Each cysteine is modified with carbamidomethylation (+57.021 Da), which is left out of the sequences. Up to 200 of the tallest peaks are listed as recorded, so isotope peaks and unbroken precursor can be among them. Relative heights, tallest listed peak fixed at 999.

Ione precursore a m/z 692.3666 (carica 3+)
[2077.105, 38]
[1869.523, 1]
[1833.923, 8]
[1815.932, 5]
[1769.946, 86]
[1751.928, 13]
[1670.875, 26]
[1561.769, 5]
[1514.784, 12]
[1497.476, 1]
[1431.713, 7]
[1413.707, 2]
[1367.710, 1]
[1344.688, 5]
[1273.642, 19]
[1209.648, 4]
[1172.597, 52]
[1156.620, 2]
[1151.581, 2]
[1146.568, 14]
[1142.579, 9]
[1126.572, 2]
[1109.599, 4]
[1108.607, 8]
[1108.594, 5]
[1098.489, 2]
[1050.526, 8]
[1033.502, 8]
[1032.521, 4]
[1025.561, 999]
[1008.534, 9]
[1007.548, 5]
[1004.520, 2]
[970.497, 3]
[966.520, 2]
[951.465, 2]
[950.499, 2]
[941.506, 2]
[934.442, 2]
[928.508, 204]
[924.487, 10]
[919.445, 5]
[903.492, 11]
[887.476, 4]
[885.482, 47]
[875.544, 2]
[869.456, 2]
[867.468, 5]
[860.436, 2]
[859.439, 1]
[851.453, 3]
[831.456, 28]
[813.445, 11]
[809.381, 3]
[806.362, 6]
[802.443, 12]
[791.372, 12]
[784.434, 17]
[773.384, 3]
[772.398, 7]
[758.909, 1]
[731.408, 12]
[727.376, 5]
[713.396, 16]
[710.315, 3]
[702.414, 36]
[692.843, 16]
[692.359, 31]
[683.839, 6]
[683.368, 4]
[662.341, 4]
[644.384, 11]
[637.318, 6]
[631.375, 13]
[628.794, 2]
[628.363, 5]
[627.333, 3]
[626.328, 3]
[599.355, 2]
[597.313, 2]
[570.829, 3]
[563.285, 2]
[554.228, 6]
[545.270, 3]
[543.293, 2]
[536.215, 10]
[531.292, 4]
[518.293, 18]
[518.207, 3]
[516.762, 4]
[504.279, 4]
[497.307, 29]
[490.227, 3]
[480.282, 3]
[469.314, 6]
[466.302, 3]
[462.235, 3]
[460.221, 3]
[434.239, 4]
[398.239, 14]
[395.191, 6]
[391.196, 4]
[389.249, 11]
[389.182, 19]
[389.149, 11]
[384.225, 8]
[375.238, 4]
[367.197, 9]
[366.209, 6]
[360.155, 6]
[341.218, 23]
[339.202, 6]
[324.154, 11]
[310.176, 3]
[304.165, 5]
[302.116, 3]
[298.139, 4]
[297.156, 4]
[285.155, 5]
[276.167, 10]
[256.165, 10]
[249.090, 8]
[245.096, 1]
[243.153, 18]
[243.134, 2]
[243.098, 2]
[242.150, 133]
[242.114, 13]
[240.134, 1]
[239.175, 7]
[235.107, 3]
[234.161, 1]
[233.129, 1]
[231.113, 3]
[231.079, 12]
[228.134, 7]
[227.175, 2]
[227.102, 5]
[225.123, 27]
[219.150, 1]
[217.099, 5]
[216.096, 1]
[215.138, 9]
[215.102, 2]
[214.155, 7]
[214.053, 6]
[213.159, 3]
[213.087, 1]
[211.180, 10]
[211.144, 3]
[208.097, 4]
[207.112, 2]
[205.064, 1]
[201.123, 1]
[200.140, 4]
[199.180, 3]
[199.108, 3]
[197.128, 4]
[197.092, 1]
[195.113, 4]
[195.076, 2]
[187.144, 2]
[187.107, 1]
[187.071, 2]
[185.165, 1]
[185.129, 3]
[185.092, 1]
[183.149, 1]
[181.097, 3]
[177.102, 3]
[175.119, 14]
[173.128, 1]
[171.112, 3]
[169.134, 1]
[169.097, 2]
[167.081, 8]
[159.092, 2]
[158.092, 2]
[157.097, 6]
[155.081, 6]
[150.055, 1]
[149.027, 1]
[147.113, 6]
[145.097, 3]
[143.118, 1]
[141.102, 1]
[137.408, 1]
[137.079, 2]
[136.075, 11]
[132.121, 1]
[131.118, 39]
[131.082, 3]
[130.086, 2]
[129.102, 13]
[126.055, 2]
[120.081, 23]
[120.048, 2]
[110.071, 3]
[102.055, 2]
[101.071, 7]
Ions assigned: 101.071 imm. Q | 102.055 imm. E | 120.081 imm. F | 129.102 int VG-CO | 157.097 int VG | 158.092 y1-NH3 | 175.119 y1 | 185.129 int AL | 187.144 int IT-CO | 195.113 int PP | 197.128 int IT-H2O | 199.108 int PE-CO | 200.140 int QV-CO | 207.112 int FS-CO | 214.155 a2 | 215.138 int IT | 217.099 int M[+15.9949]P-CO | 225.123 b2-NH3 | 227.102 int PE | 228.134 int QV | 231.079 int TM[+15.9949]-H2O | 235.107 int FS | 242.150 b2 | 243.134 int LE | 243.153 b2 13C | 245.096 int M[+15.9949]P | 249.090 int TM[+15.9949] | 256.165 int VGV | 276.167 y2 | 285.155 int QVG | 298.139 int PEA | 304.165 int GVF | 324.154 int PPE | 341.218 b3 | 384.225 int QVGV | 389.249 y3 | 391.196 int GVFS | 395.191 int PPEA | 398.239 b4 | 469.314 a5 | 480.282 b5-NH3 | 497.307 b5 | 504.279 y9-H2O++ | 518.293 y4 | 631.375 y5 | 637.318 int PPEALE | 702.414 y6 | 713.396 b7-H2O | 731.408 b7 | 784.434 b8-H2O | 802.443 b8 | 813.445 y7-H2O | 831.456 y7 | 885.482 b9-H2O | 903.492 b9 | 928.508 y8 | 1007.548 y9-H2O | 1008.534 y9-NH3 | 1025.561 y9 | 1032.521 b10-H2O | 1033.502 b10-NH3 | 1050.526 b10 | 1108.594 y10-CH4SO | 1109.599 y10-CH4SO 13C | 1172.597 y10 | 1209.648 y11-CH4SO | 1273.642 y11 | 1344.688 y12 | 1367.710 y13-CH4SO | 1413.707 y13-H2O | 1431.713 y13 | 1514.784 y14-CH4SO | 1670.875 y16-CH4SO | 1769.946 y17-CH4SO | 1815.932 y17-H2O
Possible peptides:
1. IQVGVFSATM[+15.9949]PPEALEITR - almost certain
Modifications: oxidation on M10; Elemental formula: C92H151N23O29S; Monoisotopic mass: 2074.0769 Da; Cleavages seen: 17 of 18; Measured neutral mass: 2074.078 Da; Order not fixed by the main ion series: I1-Q2

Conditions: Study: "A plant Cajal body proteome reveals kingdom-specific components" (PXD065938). The sample was prepared from Nicotiana benthamiana. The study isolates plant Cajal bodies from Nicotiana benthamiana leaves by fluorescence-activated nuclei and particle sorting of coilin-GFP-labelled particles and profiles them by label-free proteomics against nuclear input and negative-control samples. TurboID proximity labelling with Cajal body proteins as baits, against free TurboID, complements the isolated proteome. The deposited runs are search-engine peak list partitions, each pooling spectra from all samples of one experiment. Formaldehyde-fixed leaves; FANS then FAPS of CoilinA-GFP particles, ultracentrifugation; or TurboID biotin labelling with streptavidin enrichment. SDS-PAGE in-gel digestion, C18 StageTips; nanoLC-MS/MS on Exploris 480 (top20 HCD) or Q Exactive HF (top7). Conditions of this sample: material: leaf nuclear fractions and isolated Cajal bodies; extract: fluorescence-activated sorted nuclei and particles, crosslink reversed; method: label-free, Orbitrap Exploris 480, top20 HCD; pooled peak list. The enzyme used for digestion was trypsin. Fragment peaks have been charge-reduced to 1+ wherever their charge could be determined.